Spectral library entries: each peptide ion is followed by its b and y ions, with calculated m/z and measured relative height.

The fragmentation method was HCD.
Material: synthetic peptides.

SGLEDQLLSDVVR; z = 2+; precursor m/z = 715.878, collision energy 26
-----
145.0608;10 = b2
175.1190;130 = y1
258.1448;270 = b3
274.1874;100 = y2
373.2558;100 = y3
387.1874;190 = b4
488.2827;190 = y4
502.2144;170 = b5
575.3148;819 = y5
587.3091;40 = y10 2+
630.2729;150 = b6
643.8512;80 = y11 2+
672.3619;10 = y12 2+
688.3988;999 = y6
743.3570;250 = b7
801.4828;619 = y7
856.4411;120 = b8
929.5414;320 = y8
943.4731;30 = b9
1044.5684;579 = y9
1058.5000;20 = b10
1157.5685;30 = b11
1173.6110;290 = y10
1256.6368;10 = b12
-----

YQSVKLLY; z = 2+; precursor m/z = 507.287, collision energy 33
-----
182.0812;999 = y1
292.1292;609 = b2
295.1652;240 = y2
360.2080;90 = b6 2+
379.1612;120 = b3
416.7500;200 = b7 2+
536.3442;300 = y4
635.4127;80 = y5
719.4086;300 = b6
722.4447;460 = y6
832.4927;220 = b7
850.5033;90 = y7
-----

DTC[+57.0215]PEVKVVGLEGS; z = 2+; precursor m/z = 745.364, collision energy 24
-----
106.0499;80 = y1
163.0713;110 = y2
217.0819;90 = b2
292.1139;310 = y3
377.1125;509 = b3
405.1980;50 = y4
462.2195;210 = y5
474.1653;20 = b4
514.7577;10 = b9 2+
543.2684;100 = b10 2+
557.3112;230 = y11 2+
561.2878;140 = y6
599.8105;190 = b11 2+
603.2079;80 = b5
637.3265;699 = y12 2+
660.3563;40 = y7
664.3317;240 = b12 2+
687.8503;10 = y13 2+
692.8425;130 = b13 2+
702.2763;260 = b6
788.4512;230 = y8
830.3713;20 = b7
887.5197;90 = y9
929.4397;190 = b8
1016.5623;50 = y10
1028.5081;390 = b9
1085.5295;160 = b10
1113.6150;999 = y11
1198.6136;240 = b11
1273.6456;30 = y12
1327.6562;50 = b12
-----

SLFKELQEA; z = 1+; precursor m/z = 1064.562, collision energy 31
-----
201.1234;260 = b2
347.1561;30 = y3
348.1918;180 = b3
476.2867;140 = b4
605.3293;999 = b5
717.3777;160 = y6
718.4134;490 = b6
846.4720;170 = b7
864.4462;90 = y7
975.5146;90 = b8
-----

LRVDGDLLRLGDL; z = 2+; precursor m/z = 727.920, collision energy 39
-----
132.1019;333 = y1
247.1288;125 = y2
270.1924;219 = b2
304.1503;31 = y3
385.2138;21 = b7 2+
484.2878;520 = b4
519.8063;146 = b9 2+
541.3093;31 = b5
573.3355;83 = y5
604.8591;21 = b11 2+
656.3362;708 = b6
662.3726;375 = b12 2+
671.3779;999 = y12 2+
686.4196;250 = y6
769.4203;354 = b7
799.5036;250 = y7
882.5043;114 = b8
914.5306;31 = y8
971.5520;260 = y9
1086.5790;166 = y10
1185.6473;166 = y11
-----

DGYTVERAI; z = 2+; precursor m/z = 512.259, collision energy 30
-----
132.1019;100 = y1
173.0557;60 = b2
203.1390;80 = y2
336.1190;110 = b3
344.7030;20 = y6 2+
359.2401;80 = y3
426.2347;30 = y7 2+
437.1667;90 = b4
488.2827;400 = y4
587.3511;509 = y5
688.3988;999 = y6
851.4622;60 = y7
-----

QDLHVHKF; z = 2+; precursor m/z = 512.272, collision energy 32
-----
166.0863;200 = y1
244.0928;292 = b2
294.1812;999 = y2
334.1874;246 = y5 2+
357.1768;169 = b3
390.7294;292 = y6 2+
429.7327;338 = b7 2+
431.2401;522 = y3
448.2429;154 = y7 2+
494.2358;169 = b4
530.3085;261 = y4
593.3042;77 = b5
667.3674;277 = y5
730.3631;200 = b6
780.4515;184 = y6
895.4785;154 = y7
-----

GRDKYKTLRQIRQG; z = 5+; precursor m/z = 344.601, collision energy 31
-----
214.1299;328 = b2
229.1295;98 = b4 2+
250.1415;98 = b6 3+
310.6612;393 = b5 2+
329.1568;819 = b3
360.1990;246 = y3
373.5525;131 = b9 3+
374.7086;704 = b6 2+
379.2250;328 = y6 2+
416.2387;213 = b10 3+
425.2325;65 = b7 2+
435.7670;606 = y7 2+
453.9334;65 = b11 3+
457.2518;999 = b4
464.2808;115 = y11 3+
473.2831;65 = y4
481.7745;65 = b8 2+
486.2909;459 = y8 2+
505.9671;65 = b12 3+
550.3384;164 = y9 2+
601.3416;180 = y5
620.3151;360 = b5
623.8544;131 = b10 2+
-----

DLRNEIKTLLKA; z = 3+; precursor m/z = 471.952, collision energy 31
-----
218.1499;333 = y2
229.1183;30 = b2
314.6561;121 = b5 2+
331.2340;136 = y3
337.2340;106 = y6 2+
385.2194;45 = b3
393.7760;212 = y7 2+
435.2456;30 = b7 2+
444.3181;91 = y4
485.7694;242 = b8 2+
499.2623;76 = b4
542.3115;288 = b9 2+
545.3657;363 = y5
593.3693;15 = y10 2+
598.8535;197 = b10 2+
628.3049;999 = b5
662.9010;91 = b11 2+
673.4607;212 = y6
741.3890;666 = b6
869.4839;182 = b7
970.5316;30 = b8
1083.6157;30 = b9
-----

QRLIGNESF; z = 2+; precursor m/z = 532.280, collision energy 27
-----
166.0863;779 = y1
253.1183;759 = y2
285.1670;90 = b2
341.7034;80 = b6 2+
382.1609;30 = y3
398.2510;90 = b3
406.2247;370 = b7 2+
449.7407;210 = b8 2+
496.2038;10 = y4
511.3351;559 = b4
553.2253;50 = y5
568.3566;140 = b5
666.3093;20 = y6
682.3995;390 = b6
779.3934;30 = y7
811.4421;999 = b7
898.4741;549 = b8
935.4945;20 = y8
-----

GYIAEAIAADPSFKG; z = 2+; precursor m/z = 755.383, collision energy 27
-----
204.1343;140 = y2
221.0921;300 = b2
334.1761;490 = b3
351.2027;70 = y3
405.2133;230 = b4
438.2347;40 = y4
534.2559;140 = b5
535.2875;999 = y5
605.2930;340 = b6
650.3144;210 = y6
718.3770;130 = b7
721.3515;320 = y7
789.4141;70 = b8
792.3887;599 = y8
860.4512;30 = b9
905.4727;360 = y9
975.4782;20 = b10
976.5098;300 = y10
1105.5524;230 = y11
1176.5895;280 = y12
1289.6736;30 = y13
-----

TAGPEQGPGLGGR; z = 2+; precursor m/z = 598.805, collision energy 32
-----
173.0921;160 = b2
175.1190;50 = y1
230.1135;80 = b3
232.1404;50 = y2
278.6637;20 = y6 2+
289.1619;270 = y3
327.1663;20 = b4
371.2037;20 = y8 2+
402.2459;50 = y4
456.2089;40 = b5
459.2674;50 = y5
484.2514;509 = y10 2+
512.7621;529 = y11 2+
548.2807;40 = y12 2+
556.3202;450 = y6
584.2675;30 = b6
613.3416;999 = y7
641.2889;10 = b7
741.4002;370 = y8
870.4428;150 = y9
967.4955;110 = y10
1024.5171;210 = y11
-----

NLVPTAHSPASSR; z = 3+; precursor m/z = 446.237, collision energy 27
-----
228.1343;270 = b2
259.1401;20 = y5 2+
327.2027;170 = b3
371.1855;80 = y7 2+
406.7041;80 = y8 2+
420.2201;10 = y4
457.2279;110 = y9 2+
505.7543;999 = y10 2+
517.2729;220 = y5
555.2885;370 = y11 2+
604.3049;240 = y6
741.3638;130 = y7
812.4009;80 = y8
913.4486;70 = y9
-----

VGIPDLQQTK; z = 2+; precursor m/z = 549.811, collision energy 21
-----
157.0972;20 = b2
270.1812;260 = b3
415.2243;959 = y7 2+
471.7664;110 = y8 2+
504.2776;20 = y4
617.3617;20 = y5
732.3887;20 = y6
829.4414;999 = y7
999.5469;40 = y9
-----